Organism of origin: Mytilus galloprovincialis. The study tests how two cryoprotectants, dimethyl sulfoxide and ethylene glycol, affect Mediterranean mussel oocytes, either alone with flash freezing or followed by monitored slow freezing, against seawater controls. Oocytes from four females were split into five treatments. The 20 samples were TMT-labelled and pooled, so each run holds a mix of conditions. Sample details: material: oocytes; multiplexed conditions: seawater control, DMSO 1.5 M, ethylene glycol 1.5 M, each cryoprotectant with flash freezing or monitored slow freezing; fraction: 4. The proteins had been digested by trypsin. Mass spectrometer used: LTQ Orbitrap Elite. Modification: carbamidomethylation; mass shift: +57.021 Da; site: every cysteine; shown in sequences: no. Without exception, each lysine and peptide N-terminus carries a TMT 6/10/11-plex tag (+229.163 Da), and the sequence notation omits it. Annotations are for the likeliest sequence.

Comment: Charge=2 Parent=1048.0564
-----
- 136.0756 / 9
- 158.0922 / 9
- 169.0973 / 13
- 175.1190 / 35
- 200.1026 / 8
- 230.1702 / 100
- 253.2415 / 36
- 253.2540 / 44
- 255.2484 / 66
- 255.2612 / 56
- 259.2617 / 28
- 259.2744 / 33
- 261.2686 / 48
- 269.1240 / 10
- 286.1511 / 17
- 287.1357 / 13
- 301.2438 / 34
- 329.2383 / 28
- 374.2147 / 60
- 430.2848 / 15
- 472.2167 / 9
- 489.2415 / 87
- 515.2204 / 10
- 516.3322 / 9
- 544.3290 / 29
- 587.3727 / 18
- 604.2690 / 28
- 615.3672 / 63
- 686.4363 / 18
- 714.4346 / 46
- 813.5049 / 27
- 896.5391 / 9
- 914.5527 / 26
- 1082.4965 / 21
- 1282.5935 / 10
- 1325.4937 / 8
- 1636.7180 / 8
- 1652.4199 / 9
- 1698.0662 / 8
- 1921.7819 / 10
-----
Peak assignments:
230.1702 intact tag
489.2415 y4
615.3672 b4
374.2147 y3
714.4346 b5
175.1190 y1
301.2438 a1
544.3290 b3
604.2690 y5
329.2383 b1
813.5049 b6
914.5527 b7
1082.4965 y9
587.3727 a4
686.4363 a5
286.1511 y2-17
430.2848 b2
169.0973 int. PA
287.1357 int. TNA
269.1240 int. TNA-18
136.0756 imm. Y
516.3322 a3
158.0922 y1-17
472.2167 y4-17
896.5391 b7-18
200.1026 int. AQ
Potential peptides:
1. VTNAVVTVPAYFN[Deamidated]DAQR - 99%
Modified residues: deamidation on N13
Elemental formula: C91[13C]4H148N23[15N]O29
Calculated monoisotopic mass: 2094.0949 Da
Explained intensity: 66%
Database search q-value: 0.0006